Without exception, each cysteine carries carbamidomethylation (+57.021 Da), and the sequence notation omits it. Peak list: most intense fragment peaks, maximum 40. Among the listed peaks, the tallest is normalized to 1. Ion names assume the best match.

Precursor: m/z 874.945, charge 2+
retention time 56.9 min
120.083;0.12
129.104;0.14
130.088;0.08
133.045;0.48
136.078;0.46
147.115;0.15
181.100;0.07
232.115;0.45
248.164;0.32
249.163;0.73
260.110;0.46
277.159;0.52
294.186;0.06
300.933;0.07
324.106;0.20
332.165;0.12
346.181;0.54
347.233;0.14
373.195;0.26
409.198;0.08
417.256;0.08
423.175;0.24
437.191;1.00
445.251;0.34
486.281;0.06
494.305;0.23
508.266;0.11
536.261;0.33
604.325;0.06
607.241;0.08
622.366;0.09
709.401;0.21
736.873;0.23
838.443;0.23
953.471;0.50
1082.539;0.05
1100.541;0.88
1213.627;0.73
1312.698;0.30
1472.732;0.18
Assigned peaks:
147.12 → y1
248.16 → y2
347.23 → y3
494.31 → y4
622.37 → y5
709.40 → y6
838.44 → y7
953.47 → y8
1100.54 → y9
1213.63 → y10
1312.70 → y11
1472.73 → y12
736.87 → y12 2+
277.16 → b2
437.19 → b3
536.26 → b4
129.10 → y1-H2O
130.09 → y1-NH3
1082.54 → y9-H2O
249.16 → a2
409.20 → a3
508.27 → a4
232.12 → int(CV-CO)
260.11 → int(CV)
324.11 → int(YC)
373.20 → int(CVL)
423.18 → int(YCV)
120.08 → Imm-F
133.05 → Imm-C(cam)
136.08 → Imm-Y
Proposed sequence: IYCVLFDESQFVTK
Certainty: near certain
Formula: C81H121N17O24S | Bond coverage: 12 of 13 | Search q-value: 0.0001 | Protein: Thymidine kinase (tdk, A0A1D2LST0) | Location: 79-92 | Protein's organism: Brochothrix thermosphacta | Precursor neutral mass: 1747.875 Da | Order taken from the database: I1-Y2

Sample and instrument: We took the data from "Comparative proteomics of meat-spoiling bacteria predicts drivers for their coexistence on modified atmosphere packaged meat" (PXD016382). Recorded for this sample: material: bacterial cells; medium: meat simulation medium; time: exponential growth phase. The sample was digested using trypsin. Instrument and fragmentation method: Q Exactive HF-X, HCD.